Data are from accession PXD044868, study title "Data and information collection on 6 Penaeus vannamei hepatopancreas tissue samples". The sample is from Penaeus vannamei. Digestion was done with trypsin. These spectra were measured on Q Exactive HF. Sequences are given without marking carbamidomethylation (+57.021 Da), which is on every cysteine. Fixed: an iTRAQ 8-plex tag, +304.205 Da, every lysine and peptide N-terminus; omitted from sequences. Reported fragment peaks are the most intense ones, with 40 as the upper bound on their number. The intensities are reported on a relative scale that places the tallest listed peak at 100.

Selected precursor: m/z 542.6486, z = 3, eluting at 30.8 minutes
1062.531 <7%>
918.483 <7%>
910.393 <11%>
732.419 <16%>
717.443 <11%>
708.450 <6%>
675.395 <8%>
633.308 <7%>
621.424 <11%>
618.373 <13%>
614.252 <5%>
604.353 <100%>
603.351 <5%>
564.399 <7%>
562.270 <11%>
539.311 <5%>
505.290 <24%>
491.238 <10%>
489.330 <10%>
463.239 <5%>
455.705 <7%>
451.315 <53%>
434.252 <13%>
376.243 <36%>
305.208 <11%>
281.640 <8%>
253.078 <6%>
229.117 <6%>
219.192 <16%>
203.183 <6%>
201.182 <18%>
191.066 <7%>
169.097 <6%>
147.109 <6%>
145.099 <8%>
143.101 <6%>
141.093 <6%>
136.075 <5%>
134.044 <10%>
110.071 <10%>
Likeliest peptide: EALGGADSGLK
Assignment confidence: confident, 99%
Formula: C56[13C]14H120N18[15N]2O23
Calculated mass: 1624.9246 Da
Precursor mass error: -0.4 ppm
Measured neutral mass: 1624.924 Da
What each peak is:
451.315 → y1
505.290 → b2
732.419 → b5
434.252 → b1
618.373 → b3
305.208 → tag ion
621.424 → y3
675.395 → b4
1062.531 → b9
918.483 → b7
564.399 → y2
708.450 → y4